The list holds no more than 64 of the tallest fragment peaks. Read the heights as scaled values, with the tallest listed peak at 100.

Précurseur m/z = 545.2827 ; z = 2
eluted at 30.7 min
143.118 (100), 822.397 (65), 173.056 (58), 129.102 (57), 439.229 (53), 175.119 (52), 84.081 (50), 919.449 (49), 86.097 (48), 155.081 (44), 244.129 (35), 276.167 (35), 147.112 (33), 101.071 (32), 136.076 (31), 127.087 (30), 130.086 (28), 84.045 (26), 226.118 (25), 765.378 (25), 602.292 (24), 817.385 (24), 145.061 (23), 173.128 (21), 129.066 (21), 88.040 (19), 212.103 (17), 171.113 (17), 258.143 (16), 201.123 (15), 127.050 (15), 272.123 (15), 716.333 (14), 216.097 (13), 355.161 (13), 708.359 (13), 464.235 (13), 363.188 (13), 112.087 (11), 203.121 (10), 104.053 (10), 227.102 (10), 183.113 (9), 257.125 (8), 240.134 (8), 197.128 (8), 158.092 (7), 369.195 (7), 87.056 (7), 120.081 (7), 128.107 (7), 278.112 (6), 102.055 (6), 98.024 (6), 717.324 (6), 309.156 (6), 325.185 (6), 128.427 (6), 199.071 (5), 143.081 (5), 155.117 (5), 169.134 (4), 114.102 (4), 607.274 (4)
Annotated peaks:
y1+ +K 147.112
y3+ +SE 363.188
y4+ +T 464.235
y6+ +PF 708.359
y7+ +G 765.378
y8+ +G 822.397
y9+ +P 919.449
b2+ +AV 171.113
b4+ +PG 325.185
y1-H2O+ 129.102
y1-NH3+ 130.086
y2-H2O+ 258.143
a2+ 143.118
internal PGG 212.103
internal PGGP 309.156
E-H2O immonium 84.045
K-NH3 immonium 84.081
E immonium 102.055
F immonium 120.081
Candidate peptides:
#1 AVPGGPFTSEK [confident, 99%]
Modifications: none; Chemical formula: C49H76N12O16; Theoretical neutral mass: 1088.5502 Da; Mass error: +0.6 ppm; Matched intensity: 40%; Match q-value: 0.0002; Observed mass: 1088.551 Da; Residues the ladder does not order: A1-V2, P6-F7, S9-E10
Likely interfering peptide: DGVTNYYTR, charge 2, m/z 544.75; its peaks: b2+ 173.056, y1+ 175.119, b3+ 272.123, y2+ 276.167, y3+ 439.229, y4+ 602.292, y5+ 716.333, y6+ 817.385

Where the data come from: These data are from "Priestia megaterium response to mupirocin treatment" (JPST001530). The sample material stems from Priestia megaterium NBRC 15308 = ATCC 14581. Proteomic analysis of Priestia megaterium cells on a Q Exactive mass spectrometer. For digestion, trypsin was used. The data come from Q Exactive.